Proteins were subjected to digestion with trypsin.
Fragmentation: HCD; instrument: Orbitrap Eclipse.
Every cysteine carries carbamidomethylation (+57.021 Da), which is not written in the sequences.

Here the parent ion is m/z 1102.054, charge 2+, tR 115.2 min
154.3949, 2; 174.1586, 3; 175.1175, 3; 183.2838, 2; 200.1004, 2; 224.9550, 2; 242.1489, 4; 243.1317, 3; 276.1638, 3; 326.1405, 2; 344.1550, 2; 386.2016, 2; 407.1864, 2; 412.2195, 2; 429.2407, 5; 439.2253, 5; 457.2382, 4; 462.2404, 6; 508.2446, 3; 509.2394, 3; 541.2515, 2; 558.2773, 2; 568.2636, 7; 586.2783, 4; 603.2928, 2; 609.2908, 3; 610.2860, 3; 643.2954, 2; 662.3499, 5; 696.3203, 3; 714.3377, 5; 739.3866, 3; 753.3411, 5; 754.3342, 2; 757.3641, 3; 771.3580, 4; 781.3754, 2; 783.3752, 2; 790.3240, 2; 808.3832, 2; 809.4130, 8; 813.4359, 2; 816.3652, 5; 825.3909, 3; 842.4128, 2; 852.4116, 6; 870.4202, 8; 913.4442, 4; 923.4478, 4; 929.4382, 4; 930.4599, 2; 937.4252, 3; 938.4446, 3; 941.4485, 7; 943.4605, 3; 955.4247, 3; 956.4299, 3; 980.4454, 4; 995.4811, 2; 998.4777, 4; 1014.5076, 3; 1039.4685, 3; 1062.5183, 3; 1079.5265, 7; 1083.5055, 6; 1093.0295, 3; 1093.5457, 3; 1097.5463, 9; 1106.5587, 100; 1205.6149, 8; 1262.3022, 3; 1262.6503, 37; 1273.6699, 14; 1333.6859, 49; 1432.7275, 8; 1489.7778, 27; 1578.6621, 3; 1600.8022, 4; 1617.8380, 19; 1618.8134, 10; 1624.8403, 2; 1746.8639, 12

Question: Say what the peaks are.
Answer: 1106.5587 y9; 1333.6859 y12; 1262.6503 y11; 1489.7778 y14; 1617.8380 y15; 1746.8639 y16; 1097.5463 b13; 809.4130 y15 2+; 1432.7275 y13; 870.4202 b10; 1205.6149 y10; 941.4485 b11; 568.2636 b7-H2O; 1079.5265 b13-H2O; 462.2404 y3; 852.4116 b10-H2O; 429.2407 a6; 662.3499 y5; 439.2253 b6-H2O; 753.3411 b9-H2O; 714.3377 b8; 998.4777 b12; 1600.8022 y15-NH3; 923.4478 b11-H2O; 457.2382 b6; 771.3580 b9; 586.2783 b7; 696.3203 b8-H2O; 175.1175 y1; 1093.0295 p-H2O 2+; 276.1638 y2; 1093.5457 p-NH3 2+; 243.1317 int(LE); 930.4599 y17 2+; 344.1550 b5; 754.3342 b9-NH3; 326.1405 b5-H2O

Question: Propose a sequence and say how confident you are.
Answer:
#1 AGGTGLEQGVAGVPAEFSIWTR 99%

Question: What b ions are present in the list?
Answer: b5, b6, b7, b8, b9, b10, b11, b12 and b13.